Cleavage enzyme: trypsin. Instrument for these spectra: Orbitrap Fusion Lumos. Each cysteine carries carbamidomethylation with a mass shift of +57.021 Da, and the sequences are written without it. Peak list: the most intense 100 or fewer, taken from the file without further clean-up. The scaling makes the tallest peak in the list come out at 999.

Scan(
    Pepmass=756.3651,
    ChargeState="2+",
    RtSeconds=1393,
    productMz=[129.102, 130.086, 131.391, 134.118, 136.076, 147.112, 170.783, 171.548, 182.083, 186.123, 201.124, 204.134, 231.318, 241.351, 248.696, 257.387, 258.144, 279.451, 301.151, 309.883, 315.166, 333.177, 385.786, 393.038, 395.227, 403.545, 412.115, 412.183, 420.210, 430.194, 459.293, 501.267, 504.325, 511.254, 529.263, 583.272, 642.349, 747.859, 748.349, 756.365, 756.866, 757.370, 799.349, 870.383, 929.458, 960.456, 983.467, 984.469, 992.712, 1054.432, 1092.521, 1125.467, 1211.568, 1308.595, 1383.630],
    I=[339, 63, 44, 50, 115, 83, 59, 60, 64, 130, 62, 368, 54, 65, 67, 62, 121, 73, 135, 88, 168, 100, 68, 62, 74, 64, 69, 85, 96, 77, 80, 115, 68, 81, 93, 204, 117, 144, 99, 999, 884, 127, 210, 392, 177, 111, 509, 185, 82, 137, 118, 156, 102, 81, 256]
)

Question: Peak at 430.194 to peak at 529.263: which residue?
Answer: They sit 99.069 apart, and that matches valine (V) (residue mass 99.068).

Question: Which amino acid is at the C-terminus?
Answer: Residue: lysine (K).

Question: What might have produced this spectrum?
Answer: KGDEVLASEYSEGK
ID confidence: 99%

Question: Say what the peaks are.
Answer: y1 (147.11), y2 (204.13), y3 (333.18), y4 (420.21), y5 (583.27), y7 (799.35), y8 (870.38), y9 (983.47), y11 (1211.57), y13 (1383.63), b2 (186.12), b3 (301.15), b4 (430.19), b5 (529.26), b6 (642.35), b9 (929.46), b10 (1092.52), b12 (1308.60), y1-18 (129.10), y1-17 (130.09), y3-18 (315.17), b4-18 (412.18), b5-18 (511.25), a5 (501.27), prec-17^2+ (747.86), prec^2+ (756.37), imm Y (136.08), prec^2+ iso1 (756.87), prec^2+ iso2 (757.37), y9 iso1 (984.47)